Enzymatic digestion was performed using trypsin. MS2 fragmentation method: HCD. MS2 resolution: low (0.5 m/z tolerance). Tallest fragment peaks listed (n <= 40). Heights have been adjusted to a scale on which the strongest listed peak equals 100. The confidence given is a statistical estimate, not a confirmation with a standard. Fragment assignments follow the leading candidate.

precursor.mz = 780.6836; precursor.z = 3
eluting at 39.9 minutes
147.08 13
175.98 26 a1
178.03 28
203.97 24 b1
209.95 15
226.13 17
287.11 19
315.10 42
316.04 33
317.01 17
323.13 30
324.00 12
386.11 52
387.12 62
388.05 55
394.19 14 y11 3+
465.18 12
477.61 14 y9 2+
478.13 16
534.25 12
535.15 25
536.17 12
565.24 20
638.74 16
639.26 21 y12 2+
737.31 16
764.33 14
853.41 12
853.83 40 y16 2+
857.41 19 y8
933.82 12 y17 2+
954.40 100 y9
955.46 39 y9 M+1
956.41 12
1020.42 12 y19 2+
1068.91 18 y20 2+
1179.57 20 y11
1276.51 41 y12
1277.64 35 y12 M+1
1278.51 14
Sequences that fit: {"(+43.01)-C(+57.02)PSSC(+57.02)PATC(+57.02)PPKPPTC(+57.02)APGVR": 0.90}
Modifications: carbamylation on the N-terminus, carbamidomethylation on C1, carbamidomethylation on C5, carbamidomethylation on C9 and carbamidomethylation on C16
Theoretical neutral mass: 2339.0279 Da
Explained intensity: 43%
Bond coverage: 8 of 20
Neutral mass: 2339.029 Da
Order not fixed by the main ion series: P6-C9, P11-K12, P14-R21